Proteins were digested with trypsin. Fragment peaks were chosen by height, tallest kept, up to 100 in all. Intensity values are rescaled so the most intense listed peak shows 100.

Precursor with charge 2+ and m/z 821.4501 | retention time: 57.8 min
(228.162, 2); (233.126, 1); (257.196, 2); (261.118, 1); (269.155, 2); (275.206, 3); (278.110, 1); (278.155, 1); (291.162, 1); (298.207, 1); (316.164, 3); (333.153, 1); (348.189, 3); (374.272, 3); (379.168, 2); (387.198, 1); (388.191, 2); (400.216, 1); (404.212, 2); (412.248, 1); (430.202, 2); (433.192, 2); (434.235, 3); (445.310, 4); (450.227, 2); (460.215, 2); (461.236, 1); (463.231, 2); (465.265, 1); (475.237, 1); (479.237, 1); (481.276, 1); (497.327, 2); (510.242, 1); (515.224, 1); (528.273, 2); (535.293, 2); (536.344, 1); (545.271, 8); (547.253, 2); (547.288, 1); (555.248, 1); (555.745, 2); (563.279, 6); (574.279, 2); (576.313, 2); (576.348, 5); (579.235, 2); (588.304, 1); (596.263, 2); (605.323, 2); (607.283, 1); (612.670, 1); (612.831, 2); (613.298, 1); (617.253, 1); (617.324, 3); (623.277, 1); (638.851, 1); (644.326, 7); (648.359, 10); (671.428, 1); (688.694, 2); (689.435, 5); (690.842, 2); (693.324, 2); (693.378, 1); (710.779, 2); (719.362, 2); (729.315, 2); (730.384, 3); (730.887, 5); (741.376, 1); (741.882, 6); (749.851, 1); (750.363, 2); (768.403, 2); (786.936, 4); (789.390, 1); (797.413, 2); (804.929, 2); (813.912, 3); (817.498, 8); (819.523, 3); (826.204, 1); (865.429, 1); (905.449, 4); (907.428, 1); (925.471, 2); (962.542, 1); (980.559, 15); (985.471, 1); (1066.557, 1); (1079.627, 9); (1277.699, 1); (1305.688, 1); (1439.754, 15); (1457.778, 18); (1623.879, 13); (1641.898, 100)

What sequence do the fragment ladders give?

The precursor at m/z 821.4501 with charge 2+ has a neutral mass of 1640.886 Da.

Here is the y series, read from the C-terminus and starting from water plus a proton (19.018):
y2 275.206: +256.188 = possibly K + K
y3 374.272: +99.066 = V
y4 445.310: +71.038 = A
y5 576.348: +131.038 = M
y6 689.435: +113.087 = L/I
y7 817.498: +128.063 = Q
y8 980.559: +163.061 = Y
y9 1079.627: +99.068 = V
y ion 1457.778: +378.151 = a gap of unknown composition
The gap from the last y ion to the whole peptide (MH+) is 184.11, which corresponds to a gap (could be A + L/I, in either order)

b ladder, read from the N-terminal end, beginning with a proton (1.007):
b ion 348.189: +347.182 = a gap of unknown composition
b ion 563.279: +215.090 = a gap (could be N + T, or Q + S, in either order)
b ion 1066.557: +503.278 = a gap of unknown composition

b 348.189 plus y 1457.778 differs from the neutral mass plus two protons by 163.07 = Y

Together the steps give [gap 184.11]Y[gap 215.090]VYQLMAV[gap 256.188], with each open stretch written as its mass. Read L as L or I.

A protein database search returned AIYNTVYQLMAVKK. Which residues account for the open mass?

The gap of 184.11 is AI, calculated 184.121.
The gap of 215.090 is NT, calculated 215.091.
The gap of 256.188 is KK, calculated 256.190.
The whole peptide comes to 1640.896 Da, against 1640.886 measured.

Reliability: confident
Fragment matches:
257.20,y2-H2O
275.21,y2
348.19,b3
374.27,y3
445.31,y4
545.27,b5-H2O
563.28,b5
576.35,y5
638.85,y11-H2O++
644.33,b6-H2O
689.44,y6
817.50,y7
980.56,y8
1066.56,b9
1079.63,y9
1277.70,y11-NH3
1439.75,y12-H2O
1457.78,y12
1641.90,p